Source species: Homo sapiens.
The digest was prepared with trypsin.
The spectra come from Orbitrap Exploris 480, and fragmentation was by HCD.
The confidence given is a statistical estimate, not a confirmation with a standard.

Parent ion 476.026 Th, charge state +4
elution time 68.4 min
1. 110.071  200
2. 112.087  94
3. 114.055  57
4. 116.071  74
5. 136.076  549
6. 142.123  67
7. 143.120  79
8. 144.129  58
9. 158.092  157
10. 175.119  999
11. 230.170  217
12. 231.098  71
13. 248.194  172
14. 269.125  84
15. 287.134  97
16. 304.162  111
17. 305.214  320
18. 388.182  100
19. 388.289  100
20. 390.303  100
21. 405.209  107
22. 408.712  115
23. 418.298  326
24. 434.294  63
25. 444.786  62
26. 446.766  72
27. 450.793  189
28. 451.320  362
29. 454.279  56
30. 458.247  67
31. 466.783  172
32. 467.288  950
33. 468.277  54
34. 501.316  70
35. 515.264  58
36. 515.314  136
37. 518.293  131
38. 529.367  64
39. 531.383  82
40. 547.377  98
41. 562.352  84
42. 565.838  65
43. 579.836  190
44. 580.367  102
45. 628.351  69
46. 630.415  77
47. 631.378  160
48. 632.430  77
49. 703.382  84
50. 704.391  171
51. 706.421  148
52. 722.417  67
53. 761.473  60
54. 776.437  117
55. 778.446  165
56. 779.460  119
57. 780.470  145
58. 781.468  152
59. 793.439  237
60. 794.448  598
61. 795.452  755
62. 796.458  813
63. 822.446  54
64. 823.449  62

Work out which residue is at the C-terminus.
That is lysine (K).

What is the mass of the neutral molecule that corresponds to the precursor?
1900.075 Da, found by subtracting 1.00728 from the m/z and multiplying the difference by 4.

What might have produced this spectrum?
- [TMTpro]-YK[TMTpro]EEYEK[TMTpro]	99%

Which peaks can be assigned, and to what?
mz,ion
451.32,y1
580.37,y2
468.28,b1
450.79,b2(2+)
515.31,b3(2+)
579.84,b4(2+)
434.29,y1-NH3
562.35,y2-H2O
136.08,imm Y
305.21,cleaved tag

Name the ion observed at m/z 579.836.
m/z 579.836 is due to b4(2+), that is, the first 4 residues (YKEE), charge 2+.

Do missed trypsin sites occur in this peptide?
1 found, after K2.

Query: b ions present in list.
b1, b2, b3 and b4.

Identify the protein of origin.
Nebulette (NEBL, O76041), residues 339 to 345 (not unique: other genes encoding it, 1).